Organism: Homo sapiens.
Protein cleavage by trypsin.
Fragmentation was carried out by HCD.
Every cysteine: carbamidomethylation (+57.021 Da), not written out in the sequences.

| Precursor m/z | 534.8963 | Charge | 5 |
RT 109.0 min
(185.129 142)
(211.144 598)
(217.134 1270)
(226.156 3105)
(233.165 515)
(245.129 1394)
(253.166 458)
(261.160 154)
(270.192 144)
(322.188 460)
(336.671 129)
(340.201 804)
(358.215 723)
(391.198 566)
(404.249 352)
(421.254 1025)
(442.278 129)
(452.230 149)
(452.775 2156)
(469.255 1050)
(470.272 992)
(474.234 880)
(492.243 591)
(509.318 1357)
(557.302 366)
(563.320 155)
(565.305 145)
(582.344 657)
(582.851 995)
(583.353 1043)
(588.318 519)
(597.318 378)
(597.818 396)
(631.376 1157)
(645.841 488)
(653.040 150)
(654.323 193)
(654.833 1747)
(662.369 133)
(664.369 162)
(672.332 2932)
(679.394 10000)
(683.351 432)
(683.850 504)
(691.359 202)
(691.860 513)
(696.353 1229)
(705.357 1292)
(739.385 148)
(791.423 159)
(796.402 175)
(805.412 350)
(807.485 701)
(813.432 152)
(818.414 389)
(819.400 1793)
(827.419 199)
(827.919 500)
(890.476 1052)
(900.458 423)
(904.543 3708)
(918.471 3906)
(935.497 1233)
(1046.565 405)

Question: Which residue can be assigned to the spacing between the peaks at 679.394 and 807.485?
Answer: Gap of 128.091 observed, consistent with residue mass 128.095 for lysine (K).

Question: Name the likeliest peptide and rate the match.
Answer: LRAESDFVKFDTPFLPKPLFFR
Confidence in the match: confident
Other candidates: none

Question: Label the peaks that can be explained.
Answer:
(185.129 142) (unassigned)
(211.144 598) (int LP)
(217.134 1270) (int PF-CO)
(226.156 3105) (int PK)
(233.165 515) (int FL-CO)
(245.129 1394) (int PF)
(253.166 458) (b2-NH3)
(261.160 154) (int FL)
(270.192 144) (b2)
(322.188 460) (y2)
(336.671 129) (b6 2+)
(340.201 804) (y5 2+)
(358.215 723) (int PFL)
(391.198 566) (int KFD)
(404.249 352) (y6 2+)
(421.254 1025) (y10 3+)
(442.278 129) (a4)
(452.230 149) (y3-NH3)
(452.775 2156) (y7 2+)
(469.255 1050) (y3)
(470.272 992) (b4)
(474.234 880) (unassigned)
(492.243 591) (int KFDT)
(509.318 1357) (y8 2+)
(557.302 366) (b5)
(563.320 155) (unassigned)
(565.305 145) (unassigned)
(582.344 657) (y4)
(582.851 995) (y9 2+)
(583.353 1043) (y9 2+ iso1)
(588.318 519) (b10-H2O 2+)
(597.318 378) (b10 2+)
(597.818 396) (b10 2+ iso1)
(631.376 1157) (y10 2+)
(645.841 488) (unassigned)
(653.040 150) (unassigned)
(654.323 193) (b6-H2O)
(654.833 1747) (b11 2+)
(662.369 133) (y5-NH3)
(664.369 162) (unassigned)
(672.332 2932) (b6)
(679.394 10000) (y5)
(683.351 432) (unassigned)
(683.850 504) (unassigned)
(691.359 202) (unassigned)
(691.860 513) (unassigned)
(696.353 1229) (b12-H2O 2+)
(705.357 1292) (b12 2+)
(739.385 148) (unassigned)
(791.423 159) (unassigned)
(796.402 175) (unassigned)
(805.412 350) (unassigned)
(807.485 701) (y6)
(813.432 152) (unassigned)
(818.414 389) (b14-H2O 2+)
(819.400 1793) (b7)
(827.419 199) (b14 2+)
(827.919 500) (unassigned)
(890.476 1052) (a8)
(900.458 423) (b8-H2O)
(904.543 3708) (y7)
(918.471 3906) (b8)
(935.497 1233) (unassigned)
(1046.565 405) (b9)